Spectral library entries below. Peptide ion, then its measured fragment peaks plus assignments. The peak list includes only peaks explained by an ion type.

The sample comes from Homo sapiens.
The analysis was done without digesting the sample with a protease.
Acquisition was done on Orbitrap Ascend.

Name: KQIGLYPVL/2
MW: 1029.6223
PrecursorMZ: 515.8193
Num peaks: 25
132.102 6 y1
136.076 8 imm Y
169.134 13 internal-PV-CO
197.128 8 internal-PV
231.171 2 y2
233.128 1 internal-YP-CO
257.162 2 b2
261.124 1 internal-YP
328.223 14 y3
352.210 1 b6++
360.192 1 internal-YPV
370.244 2 b3
412.257 1 internal-QIGL
427.266 1 b4
447.260 3 internal-IGLY
491.286 4 y4
540.351 16 b5
675.420 4 a6
685.403 3 b6-H2O
686.389 6 b6-NH3
703.414 100 b6
772.471 3 a7
800.467 6 b7
871.538 2 a8
899.536 26 b8
Match probability: 0.99

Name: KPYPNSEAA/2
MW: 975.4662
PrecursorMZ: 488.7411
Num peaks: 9
161.092 19 y2
226.155 11 b2
389.219 12 b3
600.315 15 b5
669.336 8 b6-H2O
687.348 19 b6
798.379 24 b7-H2O
816.390 100 b7
887.426 36 b8
Match probability: 0.99

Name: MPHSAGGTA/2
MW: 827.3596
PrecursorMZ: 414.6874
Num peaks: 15
110.071 98 imm H
191.103 29 y2
340.162 25 y8-H2O++
348.150 20 b3-H2O
366.162 15 b3
405.682 17 parent-H2O++
445.204 21 y6-H2O
507.234 33 internal-PHSAGG
582.262 100 y7-H2O
620.260 16 b7-H2O
638.271 76 b7
679.316 37 y8-H2O
697.327 18 y8
721.310 30 b8-H2O
739.320 45 b8
Match probability: 0.99